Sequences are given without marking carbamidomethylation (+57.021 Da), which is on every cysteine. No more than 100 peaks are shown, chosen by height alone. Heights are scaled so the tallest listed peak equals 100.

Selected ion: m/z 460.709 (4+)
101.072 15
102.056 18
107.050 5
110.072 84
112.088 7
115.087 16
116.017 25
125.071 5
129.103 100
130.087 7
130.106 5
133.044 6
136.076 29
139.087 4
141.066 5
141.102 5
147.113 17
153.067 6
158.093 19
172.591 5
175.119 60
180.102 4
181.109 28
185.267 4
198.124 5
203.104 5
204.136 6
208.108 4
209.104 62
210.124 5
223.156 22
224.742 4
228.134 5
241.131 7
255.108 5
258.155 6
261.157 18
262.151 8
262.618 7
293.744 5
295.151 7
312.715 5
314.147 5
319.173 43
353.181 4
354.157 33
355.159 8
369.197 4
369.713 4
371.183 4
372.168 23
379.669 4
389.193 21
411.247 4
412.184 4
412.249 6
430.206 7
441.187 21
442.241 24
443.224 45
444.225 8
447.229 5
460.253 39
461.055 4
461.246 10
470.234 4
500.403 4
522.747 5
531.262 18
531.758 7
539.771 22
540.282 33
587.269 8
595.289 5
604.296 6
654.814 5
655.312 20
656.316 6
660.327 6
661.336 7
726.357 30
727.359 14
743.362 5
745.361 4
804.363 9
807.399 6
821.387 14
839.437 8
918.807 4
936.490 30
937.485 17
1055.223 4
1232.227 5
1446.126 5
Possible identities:
- HAYCTETRPYNQGSR [0.99]
Modifications: only the fixed ones
Elemental formula: C76H114N26O26S
Monoisotopic mass: 1838.8118 Da
Matched intensity: 41%
Organism: Neurospora crassa
Measured neutral mass: 1838.807 Da
Marked peaks: 101.072 [immonium Q], 102.056 [immonium E], 110.072 [immonium H], 112.088 [immonium R-NH3], 133.044 [immonium C(cam)], 136.076 [immonium Y], 158.093 [y1-NH3+], 175.119 [y1+], 181.109 [a2+], 209.104 [b2+], 258.155 [int. TR], 262.151 [y2+], 319.173 [y3+], 354.157 [b3-H2O+], 355.159 [b3-H2O+ isotope], 372.168 [b3+], 430.206 [y4-NH3+], 447.229 [y4+], 531.262 [y9-NH3++], 539.771 [y9++], 595.289 [y10-H2O++], 604.296 [y10++], 654.814 [y11++], 804.363 [y7-NH3+], 821.387 [y7+]

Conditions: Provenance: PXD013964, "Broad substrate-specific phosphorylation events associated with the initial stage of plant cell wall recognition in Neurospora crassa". This sample is of Neurospora crassa origin. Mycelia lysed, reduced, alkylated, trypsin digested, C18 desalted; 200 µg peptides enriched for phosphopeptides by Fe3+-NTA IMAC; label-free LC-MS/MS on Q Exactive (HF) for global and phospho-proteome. Conditions of this sample: strain: FGSC 2489; genotype: wild type; medium: Vogel's salts, pre-grown on 2% sucrose; treatment: D-xylose; dose: 2 mM; time: 2 minute. Peptides were produced with trypsin as the protease.